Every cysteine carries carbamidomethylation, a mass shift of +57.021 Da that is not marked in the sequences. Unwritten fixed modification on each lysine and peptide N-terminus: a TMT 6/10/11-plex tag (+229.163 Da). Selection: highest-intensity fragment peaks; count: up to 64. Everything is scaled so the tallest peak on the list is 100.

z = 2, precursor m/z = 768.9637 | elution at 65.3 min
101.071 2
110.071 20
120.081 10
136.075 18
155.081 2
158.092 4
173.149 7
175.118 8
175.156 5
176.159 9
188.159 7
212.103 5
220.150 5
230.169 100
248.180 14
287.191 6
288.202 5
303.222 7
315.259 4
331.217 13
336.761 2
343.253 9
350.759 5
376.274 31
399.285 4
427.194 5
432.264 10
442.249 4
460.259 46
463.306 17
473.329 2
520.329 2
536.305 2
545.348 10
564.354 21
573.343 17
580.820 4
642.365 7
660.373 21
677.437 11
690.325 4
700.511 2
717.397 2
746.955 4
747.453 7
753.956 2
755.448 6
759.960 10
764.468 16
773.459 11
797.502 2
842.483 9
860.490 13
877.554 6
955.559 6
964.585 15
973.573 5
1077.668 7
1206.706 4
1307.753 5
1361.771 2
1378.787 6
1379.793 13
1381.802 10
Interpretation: TEISLSLTSK
Probability: 0.99
Modified residues: only the fixed ones | Monoisotopic mass: 1535.9176 Da | Mass error: -3.1 ppm | Share of listed intensity explained: 66% | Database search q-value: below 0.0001 | Order not fixed by the main ion series: none
Marked peaks:
101.071 2 unknown
110.071 20 unknown
120.081 10 unknown
136.075 18 unknown
155.081 2 unknown
158.092 4 unknown
173.149 7 unknown
175.118 8 unknown
175.156 5 unknown
176.159 9 unknown
188.159 7 unknown
212.103 5 unknown
220.150 5 unknown
230.169 100 intact tag
248.180 14 unknown
287.191 6 unknown
288.202 5 unknown
303.222 7 a1
315.259 4 unknown
331.217 13 b1
336.761 2 unknown
343.253 9 unknown
350.759 5 unknown
376.274 31 y1
399.285 4 unknown
427.194 5 unknown
432.264 10 a2
442.249 4 b2-H2O
460.259 46 b2
463.306 17 y2
473.329 2 unknown
520.329 2 unknown
536.305 2 unknown
545.348 10 a3
564.354 21 y3
573.343 17 b3
580.820 4 unknown
642.365 7 b4-H2O
660.373 21 b4
677.437 11 y4
690.325 4 unknown
700.511 2 unknown
717.397 2 unknown
746.955 4 unknown
747.453 7 unknown
753.956 2 unknown
755.448 6 b5-H2O
759.960 10 precursor-H2O(2+)
764.468 16 y5
773.459 11 b5
797.502 2 unknown
842.483 9 b6-H2O
860.490 13 b6
877.554 6 y6
955.559 6 b7-H2O
964.585 15 y7
973.573 5 b7
1077.668 7 y8
1206.706 4 y9
1307.753 5 unknown
1361.771 2 unknown
1378.787 6 unknown
1379.793 13 unknown
1381.802 10 unknown

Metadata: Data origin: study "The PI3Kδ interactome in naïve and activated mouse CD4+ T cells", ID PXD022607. The origin of the sample is Mus musculus. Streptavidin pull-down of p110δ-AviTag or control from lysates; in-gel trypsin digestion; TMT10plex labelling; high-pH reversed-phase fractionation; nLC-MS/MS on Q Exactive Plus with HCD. The sample: material: CD4+ T cell blasts; extract: streptavidin affinity purification; mixed: p110δ-AviTag vs control pull-down, unstimulated vs TCR-stimulated. Digest: trypsin. Instrument: Q Exactive Plus, HCD.